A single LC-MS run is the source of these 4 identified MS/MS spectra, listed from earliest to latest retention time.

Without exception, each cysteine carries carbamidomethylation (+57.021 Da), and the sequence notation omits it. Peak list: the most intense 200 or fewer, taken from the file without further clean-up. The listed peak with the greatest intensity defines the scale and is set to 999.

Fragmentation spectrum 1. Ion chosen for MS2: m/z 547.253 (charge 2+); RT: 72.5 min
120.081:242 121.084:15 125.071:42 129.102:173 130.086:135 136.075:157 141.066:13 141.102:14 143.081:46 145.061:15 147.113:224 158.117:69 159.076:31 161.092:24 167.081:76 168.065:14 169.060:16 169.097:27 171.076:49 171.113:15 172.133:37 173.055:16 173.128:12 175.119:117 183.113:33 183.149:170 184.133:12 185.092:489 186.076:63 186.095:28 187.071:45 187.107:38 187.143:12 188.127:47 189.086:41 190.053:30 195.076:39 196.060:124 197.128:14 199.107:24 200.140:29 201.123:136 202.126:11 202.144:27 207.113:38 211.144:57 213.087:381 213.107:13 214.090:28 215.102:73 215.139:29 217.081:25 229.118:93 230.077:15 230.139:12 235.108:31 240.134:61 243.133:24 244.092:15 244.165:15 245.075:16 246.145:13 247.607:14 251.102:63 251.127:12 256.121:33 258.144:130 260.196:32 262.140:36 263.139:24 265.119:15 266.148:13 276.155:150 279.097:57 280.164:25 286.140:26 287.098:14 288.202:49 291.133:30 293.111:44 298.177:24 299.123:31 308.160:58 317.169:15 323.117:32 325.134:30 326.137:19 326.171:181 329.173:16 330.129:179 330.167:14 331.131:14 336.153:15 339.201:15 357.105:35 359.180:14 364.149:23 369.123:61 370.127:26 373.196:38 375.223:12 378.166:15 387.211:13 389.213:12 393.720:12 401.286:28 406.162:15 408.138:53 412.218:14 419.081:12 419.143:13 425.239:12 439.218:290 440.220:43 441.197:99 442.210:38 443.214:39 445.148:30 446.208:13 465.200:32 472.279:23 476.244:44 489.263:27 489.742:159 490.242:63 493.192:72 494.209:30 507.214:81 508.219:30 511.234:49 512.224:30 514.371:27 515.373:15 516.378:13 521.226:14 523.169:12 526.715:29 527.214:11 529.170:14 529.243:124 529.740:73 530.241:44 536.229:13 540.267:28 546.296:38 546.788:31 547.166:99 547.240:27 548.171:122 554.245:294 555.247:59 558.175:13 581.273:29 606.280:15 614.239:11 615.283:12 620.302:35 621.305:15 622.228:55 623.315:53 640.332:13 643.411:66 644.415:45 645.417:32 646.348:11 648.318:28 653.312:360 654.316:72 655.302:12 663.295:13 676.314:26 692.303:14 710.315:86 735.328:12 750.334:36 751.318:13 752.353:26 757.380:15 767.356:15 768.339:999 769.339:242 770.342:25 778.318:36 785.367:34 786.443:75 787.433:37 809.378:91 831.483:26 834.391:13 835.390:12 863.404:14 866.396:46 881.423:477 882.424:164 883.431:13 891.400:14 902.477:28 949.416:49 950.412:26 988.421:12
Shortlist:
1. DPIDVN[Deamidated]YEK - secure, 99%
Chemical formula: C48H72N10O19 | Monoisotopic mass: 1092.4975 Da | Order not shown by the fragments: none
Labelled peaks:
m/z 129.10: y1-H2O
m/z 130.09: y1-NH3
m/z 136.08: immonium Y
m/z 147.11: y1
m/z 183.15: int PI-CO
m/z 185.09: a2
m/z 186.10: a2+i
m/z 187.11: int DV-CO
m/z 195.08: b2-H2O
m/z 201.12: int ID-CO
m/z 202.13: int ID-CO+i
m/z 211.14: int PI
m/z 213.09: b2
m/z 214.09: b2+i
m/z 215.10: int DV
m/z 229.12: int ID
m/z 251.10: int N[Deamidated]Y-CO
m/z 258.14: y2-H2O
m/z 265.12: int YE-CO
m/z 276.16: y2
m/z 279.10: int N[Deamidated]Y
m/z 293.11: int YE
m/z 298.18: a3
m/z 308.16: b3-H2O
m/z 326.17: b3
m/z 330.13: int DVN[Deamidated]
m/z 331.13: int DVN[Deamidated]+i
m/z 378.17: int VN[Deamidated]Y
m/z 408.14: int N[Deamidated]YE
m/z 425.24: int PIDV
m/z 439.22: y3
m/z 440.22: y3+i
m/z 441.20: b4
m/z 443.21: int IDVN[Deamidated]
m/z 489.74: y8²⁺
m/z 490.24: y8²⁺+i
m/z 493.19: int DVN[Deamidated]Y
m/z 536.23: y4-H2O
m/z 540.27: b5
m/z 554.25: y4
m/z 555.25: y4+i
m/z 653.31: y5
m/z 654.32: y5+i
m/z 750.33: y6-H2O
m/z 751.32: y6-NH3
m/z 768.34: y6
m/z 769.34: y6+i
m/z 770.34: y6+2i
m/z 881.42: y7
m/z 882.42: y7+i
m/z 883.43: y7+2i

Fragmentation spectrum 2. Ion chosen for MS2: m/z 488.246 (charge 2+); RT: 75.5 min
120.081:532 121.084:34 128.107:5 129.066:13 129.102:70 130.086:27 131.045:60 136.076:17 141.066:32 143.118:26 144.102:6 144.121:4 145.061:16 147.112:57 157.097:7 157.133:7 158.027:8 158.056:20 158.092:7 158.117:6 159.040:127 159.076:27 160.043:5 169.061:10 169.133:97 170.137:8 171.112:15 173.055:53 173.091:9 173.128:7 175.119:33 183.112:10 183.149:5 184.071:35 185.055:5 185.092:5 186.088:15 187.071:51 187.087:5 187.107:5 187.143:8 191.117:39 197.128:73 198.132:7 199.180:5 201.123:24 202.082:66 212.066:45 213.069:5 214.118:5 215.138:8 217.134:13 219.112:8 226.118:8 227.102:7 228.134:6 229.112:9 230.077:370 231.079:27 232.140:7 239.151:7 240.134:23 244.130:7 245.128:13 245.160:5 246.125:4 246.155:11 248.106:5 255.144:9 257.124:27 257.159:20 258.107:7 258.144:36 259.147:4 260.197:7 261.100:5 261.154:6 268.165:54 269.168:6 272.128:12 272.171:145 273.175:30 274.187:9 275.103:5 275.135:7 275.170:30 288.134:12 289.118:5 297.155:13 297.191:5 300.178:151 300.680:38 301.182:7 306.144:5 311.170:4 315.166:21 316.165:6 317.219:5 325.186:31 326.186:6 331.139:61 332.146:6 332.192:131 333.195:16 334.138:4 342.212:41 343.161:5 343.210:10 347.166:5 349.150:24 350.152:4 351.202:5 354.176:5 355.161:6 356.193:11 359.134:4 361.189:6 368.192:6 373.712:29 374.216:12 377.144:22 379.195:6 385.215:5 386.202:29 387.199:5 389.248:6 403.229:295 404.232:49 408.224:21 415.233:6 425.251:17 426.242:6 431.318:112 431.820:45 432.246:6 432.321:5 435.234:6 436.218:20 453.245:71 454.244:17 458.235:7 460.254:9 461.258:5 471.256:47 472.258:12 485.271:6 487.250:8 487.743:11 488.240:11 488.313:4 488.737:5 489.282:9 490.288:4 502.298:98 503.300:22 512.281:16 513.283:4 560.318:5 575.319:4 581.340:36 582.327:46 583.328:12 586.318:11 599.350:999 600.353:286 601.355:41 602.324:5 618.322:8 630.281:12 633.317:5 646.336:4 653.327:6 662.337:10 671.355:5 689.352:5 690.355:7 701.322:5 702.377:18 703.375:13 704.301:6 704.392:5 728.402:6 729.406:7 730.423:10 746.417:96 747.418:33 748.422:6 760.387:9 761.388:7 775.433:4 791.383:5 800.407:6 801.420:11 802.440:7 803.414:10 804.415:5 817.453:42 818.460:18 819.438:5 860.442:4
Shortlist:
1. [Carbamyl]-DAFPVAGQK - secure, 99%
Chemical formula: C43H66N12O14 | Monoisotopic mass: 974.4821 Da | Order not shown by the fragments: none
Labelled peaks:
m/z 120.08: immonium F
m/z 121.08: immonium F+i
m/z 129.07: int AG
m/z 129.10: y1-H2O
m/z 130.09: y1-NH3
m/z 131.05: a1
m/z 143.12: int VA-CO
m/z 144.12: int VA-CO+i
m/z 147.11: y1
m/z 158.09: int GQ-CO
m/z 159.04: b1
m/z 160.04: b1+i
m/z 169.13: int PV-CO
m/z 170.14: int PV-CO+i
m/z 171.11: int VA
m/z 186.09: int GQ
m/z 191.12: int AF-CO
m/z 197.13: int PV
m/z 198.13: int PV+i
m/z 202.08: a2
m/z 212.07: b2-H2O
m/z 213.07: b2-H2O+i
m/z 217.13: int FP-CO
m/z 219.11: int AF
m/z 228.13: int VAG
m/z 230.08: b2
m/z 231.08: b2+i
m/z 245.13: int FP
m/z 257.12: int AGQ
m/z 257.16: y2-H2O
m/z 258.14: y2-NH3
m/z 259.15: y2-NH3+i
m/z 268.17: int PVA
m/z 269.17: int PVA+i
m/z 275.17: y2
m/z 300.18: y6²⁺
m/z 300.68: y6²⁺+i
m/z 301.18: y6²⁺+2i
m/z 315.17: y3-NH3
m/z 316.17: int AFP
m/z 325.19: int PVAG
m/z 326.19: int PVAG+i
m/z 332.19: y3
m/z 333.20: y3+i
m/z 349.15: a3
m/z 350.15: a3+i
m/z 356.19: int VAGQ
m/z 359.13: b3-H2O
m/z 373.71: y7²⁺
m/z 374.22: y7²⁺+i
m/z 377.14: b3
m/z 386.20: y4-NH3
m/z 403.23: y4
m/z 404.23: y4+i
m/z 415.23: int AFPV
m/z 453.25: int PVAGQ
m/z 454.24: int PVAGQ+i
m/z 485.27: y5-NH3
m/z 502.30: y5
m/z 503.30: y5+i
m/z 582.33: y6-NH3
m/z 583.33: y6-NH3+i
m/z 599.35: y6
m/z 600.35: y6+i
m/z 601.36: y6+2i
m/z 701.32: b7
m/z 746.42: y7
m/z 747.42: y7+i
m/z 748.42: y7+2i
m/z 817.45: y8
m/z 818.46: y8+i

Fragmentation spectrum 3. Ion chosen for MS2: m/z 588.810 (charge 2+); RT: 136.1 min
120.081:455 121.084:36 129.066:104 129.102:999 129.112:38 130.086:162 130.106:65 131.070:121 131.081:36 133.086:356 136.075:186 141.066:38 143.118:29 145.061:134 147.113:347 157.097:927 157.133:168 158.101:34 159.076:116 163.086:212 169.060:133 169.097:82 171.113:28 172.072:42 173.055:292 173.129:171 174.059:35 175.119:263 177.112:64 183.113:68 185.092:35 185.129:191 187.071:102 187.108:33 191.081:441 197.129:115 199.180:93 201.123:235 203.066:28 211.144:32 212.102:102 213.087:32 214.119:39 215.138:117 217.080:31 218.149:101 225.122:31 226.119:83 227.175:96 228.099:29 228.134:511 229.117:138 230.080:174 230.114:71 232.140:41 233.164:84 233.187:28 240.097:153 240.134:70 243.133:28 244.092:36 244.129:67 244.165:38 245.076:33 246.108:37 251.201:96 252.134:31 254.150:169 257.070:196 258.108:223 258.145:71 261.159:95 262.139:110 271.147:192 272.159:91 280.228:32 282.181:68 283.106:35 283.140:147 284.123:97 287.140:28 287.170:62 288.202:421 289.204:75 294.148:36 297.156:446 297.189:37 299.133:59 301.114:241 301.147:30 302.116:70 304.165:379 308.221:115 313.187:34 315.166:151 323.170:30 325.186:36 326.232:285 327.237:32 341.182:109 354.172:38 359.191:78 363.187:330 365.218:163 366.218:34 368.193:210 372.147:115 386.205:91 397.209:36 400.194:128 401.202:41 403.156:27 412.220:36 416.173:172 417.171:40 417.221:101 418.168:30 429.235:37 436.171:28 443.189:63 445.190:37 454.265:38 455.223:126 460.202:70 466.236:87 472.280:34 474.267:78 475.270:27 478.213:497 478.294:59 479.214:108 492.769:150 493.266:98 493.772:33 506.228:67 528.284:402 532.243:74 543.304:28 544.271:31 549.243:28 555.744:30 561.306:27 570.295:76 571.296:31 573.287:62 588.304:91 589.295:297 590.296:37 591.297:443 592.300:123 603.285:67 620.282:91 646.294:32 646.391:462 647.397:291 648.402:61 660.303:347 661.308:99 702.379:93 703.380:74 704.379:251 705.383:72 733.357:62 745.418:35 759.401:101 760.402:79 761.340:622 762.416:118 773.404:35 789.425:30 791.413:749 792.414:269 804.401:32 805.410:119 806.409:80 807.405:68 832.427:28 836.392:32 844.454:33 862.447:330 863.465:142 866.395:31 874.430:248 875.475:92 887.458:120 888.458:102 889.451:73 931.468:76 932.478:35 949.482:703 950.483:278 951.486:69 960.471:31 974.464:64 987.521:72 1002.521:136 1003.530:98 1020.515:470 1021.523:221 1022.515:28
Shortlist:
1. [Carbamyl]-LASASLLDTDK - probable, 90%
Chemical formula: C49H85N13O20 | Monoisotopic mass: 1175.6034 Da | Order not shown by the fragments: none
Labelled peaks:
m/z 129.10: a1
m/z 130.09: y1-NH3
m/z 130.11: a1+i
m/z 147.11: y1
m/z 157.10: b1
m/z 158.10: b1+i
m/z 212.10: int ASA-H2O
m/z 228.10: int SAS-H2O
m/z 228.13: b2
m/z 230.11: int ASA
m/z 244.13: y2-H2O
m/z 246.11: int SAS
m/z 254.15: int ASL-H2O
m/z 262.14: y2
m/z 272.16: int ASL
m/z 287.17: a3
m/z 297.16: b3-H2O
m/z 315.17: b3
m/z 359.19: int SASL
m/z 363.19: y3
m/z 368.19: b4-H2O
m/z 386.21: b4
m/z 429.24: int SLLD
m/z 445.19: int LDTD
m/z 455.22: b5-H2O
m/z 460.20: y4-H2O
m/z 466.24: y9-H2O²⁺
m/z 478.21: y4
m/z 479.21: y4+i
m/z 573.29: y5-H2O
m/z 591.30: y5
m/z 592.30: y5+i
m/z 704.38: y6
m/z 705.38: y6+i
m/z 773.40: y7-H2O
m/z 791.41: y7
m/z 792.41: y7+i
m/z 862.45: y8
m/z 931.47: y9-H2O
m/z 932.48: y9-H2O+i
m/z 949.48: y9
m/z 950.48: y9+i
m/z 951.49: y9+2i
m/z 1020.52: y10
m/z 1021.52: y10+i

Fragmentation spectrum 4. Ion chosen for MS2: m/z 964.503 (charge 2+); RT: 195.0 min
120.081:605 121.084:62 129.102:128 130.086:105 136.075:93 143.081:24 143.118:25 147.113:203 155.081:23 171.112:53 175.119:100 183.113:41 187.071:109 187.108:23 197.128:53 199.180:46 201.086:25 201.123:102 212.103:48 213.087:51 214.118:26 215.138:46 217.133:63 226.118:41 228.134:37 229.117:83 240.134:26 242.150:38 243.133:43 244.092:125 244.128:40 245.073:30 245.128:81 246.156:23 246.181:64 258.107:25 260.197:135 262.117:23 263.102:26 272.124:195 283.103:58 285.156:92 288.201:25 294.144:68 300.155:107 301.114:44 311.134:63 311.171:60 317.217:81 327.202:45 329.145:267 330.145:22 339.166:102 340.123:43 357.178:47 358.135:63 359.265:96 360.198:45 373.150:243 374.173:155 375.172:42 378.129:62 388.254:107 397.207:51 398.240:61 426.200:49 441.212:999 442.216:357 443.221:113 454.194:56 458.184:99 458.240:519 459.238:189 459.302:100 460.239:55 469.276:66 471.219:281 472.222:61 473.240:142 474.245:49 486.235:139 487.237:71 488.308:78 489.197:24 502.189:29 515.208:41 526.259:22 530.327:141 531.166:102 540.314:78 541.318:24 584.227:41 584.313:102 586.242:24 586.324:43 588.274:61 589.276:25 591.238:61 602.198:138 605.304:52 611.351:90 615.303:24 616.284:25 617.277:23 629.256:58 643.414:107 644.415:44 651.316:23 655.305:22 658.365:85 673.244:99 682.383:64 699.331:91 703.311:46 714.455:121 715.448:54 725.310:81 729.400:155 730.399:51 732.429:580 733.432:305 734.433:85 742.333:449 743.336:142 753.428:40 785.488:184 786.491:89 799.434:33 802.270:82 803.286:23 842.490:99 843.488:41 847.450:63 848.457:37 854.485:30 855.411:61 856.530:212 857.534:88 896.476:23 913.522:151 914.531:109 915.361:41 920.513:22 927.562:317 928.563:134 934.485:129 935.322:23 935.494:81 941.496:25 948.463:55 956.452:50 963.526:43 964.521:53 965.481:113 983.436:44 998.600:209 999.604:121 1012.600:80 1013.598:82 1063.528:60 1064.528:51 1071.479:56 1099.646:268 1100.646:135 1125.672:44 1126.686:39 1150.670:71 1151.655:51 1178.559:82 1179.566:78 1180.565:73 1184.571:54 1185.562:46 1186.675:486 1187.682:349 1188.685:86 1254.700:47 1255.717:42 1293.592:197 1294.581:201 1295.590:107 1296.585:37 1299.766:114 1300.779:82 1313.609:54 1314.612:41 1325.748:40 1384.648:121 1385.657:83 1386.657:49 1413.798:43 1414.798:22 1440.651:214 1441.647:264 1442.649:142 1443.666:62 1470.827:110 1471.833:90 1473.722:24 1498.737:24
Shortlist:
1. [Carbamyl]-DIGEGNLSTAAAAALAAAAVK - secure, 99%
Chemical formula: C81H138N24O30 | Monoisotopic mass: 1927.0011 Da | Order not shown by the fragments: D1-I2
Labelled peaks:
m/z 129.10: y1-H2O
m/z 130.09: y1-NH3
m/z 147.11: y1
m/z 214.12: int AAA
m/z 242.15: int AAV
m/z 244.09: int GEG
m/z 244.13: a2
m/z 246.18: y2
m/z 272.12: b2
m/z 283.10: int EGN-H2O
m/z 285.16: int GNL
m/z 300.16: int IGE
m/z 301.11: int EGN
m/z 311.13: b3-H2O
m/z 317.22: y3
m/z 327.20: int AAAL
m/z 329.15: b3
m/z 357.18: int IGEG
m/z 358.14: int GEGN
m/z 388.25: y4
m/z 458.18: b4
m/z 515.21: b5
m/z 530.33: y6
m/z 629.26: b6
m/z 643.41: y7
m/z 644.42: y7+i
m/z 714.46: y8
m/z 725.31: b7-NH3
m/z 742.33: b7
m/z 743.34: b7+i
m/z 785.49: y9
m/z 786.49: y9+i
m/z 856.53: y10
m/z 857.53: y10+i
m/z 927.56: y11
m/z 928.56: y11+i
m/z 983.44: b10-H2O
m/z 998.60: y12
m/z 999.60: y12+i
m/z 1099.65: y13
m/z 1100.65: y13+i
m/z 1186.68: y14
m/z 1187.68: y14+i
m/z 1188.69: y14+2i
m/z 1299.77: y15
m/z 1300.78: y15+i
m/z 1413.80: y16
m/z 1414.80: y16+i
m/z 1470.83: y17
m/z 1471.83: y17+i

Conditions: organism=Homo sapiens. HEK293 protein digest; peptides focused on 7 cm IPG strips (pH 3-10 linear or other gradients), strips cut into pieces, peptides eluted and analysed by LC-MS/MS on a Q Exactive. Conditions of this sample: run type: fraction series; strain: HEK293; material: cells; dose: 250 µg peptide; fraction: 01. For digestion, trypsin was used. Fragmented using HCD.